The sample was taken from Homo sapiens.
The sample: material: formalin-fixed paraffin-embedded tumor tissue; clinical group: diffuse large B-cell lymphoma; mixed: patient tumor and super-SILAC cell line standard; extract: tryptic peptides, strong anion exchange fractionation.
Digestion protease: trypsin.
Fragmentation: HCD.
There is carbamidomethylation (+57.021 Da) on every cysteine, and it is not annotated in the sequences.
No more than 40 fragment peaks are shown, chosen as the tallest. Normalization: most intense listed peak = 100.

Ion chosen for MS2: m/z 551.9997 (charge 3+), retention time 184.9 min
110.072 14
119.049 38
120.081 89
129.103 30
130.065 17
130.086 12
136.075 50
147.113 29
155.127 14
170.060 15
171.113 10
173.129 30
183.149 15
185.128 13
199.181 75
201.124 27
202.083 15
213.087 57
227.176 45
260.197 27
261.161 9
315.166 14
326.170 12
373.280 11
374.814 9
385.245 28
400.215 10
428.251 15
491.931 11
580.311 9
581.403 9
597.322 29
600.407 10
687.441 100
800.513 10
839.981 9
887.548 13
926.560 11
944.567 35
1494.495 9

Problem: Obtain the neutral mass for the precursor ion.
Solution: 1652.977 Da, the result of (m/z minus 1.00728) times 3.

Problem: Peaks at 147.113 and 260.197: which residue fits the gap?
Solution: A difference of 113.084 is observed; it matches leucine or isoleucine (L/I), residue mass 113.084.

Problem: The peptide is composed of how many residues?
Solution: Peptide length = 16 residues.

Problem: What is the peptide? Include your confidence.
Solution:
* LLGTPDIGSISNLLIK, 0.99

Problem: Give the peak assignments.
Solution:
- y6, 687.44
- a2, 199.18
- int. PD, 213.09
- b2, 227.18
- y9, 944.57
- int. SI-CO, 173.13
- y1-H2O, 129.10
- y1, 147.11
- b6, 597.32
- b4, 385.25
- y2, 260.20
- int. SI, 201.12
- int. SN, 202.08
- int. ISNL, 428.25
- int. ISN, 315.17
- y8, 887.55
- int. PDI, 326.17
- y1-NH3, 130.09
- y3, 373.28
- y9-H2O, 926.56
- y7, 800.51
- int. LG, 171.11
- y5, 600.41

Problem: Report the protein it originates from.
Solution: Histone-lysine N-methyltransferase 2A (KMT2A, Q03164), residues 3369 to 3384.

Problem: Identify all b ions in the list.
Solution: b2, b4 and b6.

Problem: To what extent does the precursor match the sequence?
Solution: The theoretical value, m/z 551.9977, yields a relative error of +3.6 ppm.

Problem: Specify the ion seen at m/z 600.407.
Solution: The annotation at m/z 600.407 is y5, which stands for the last 5 residues (NLLIK), charge 1+.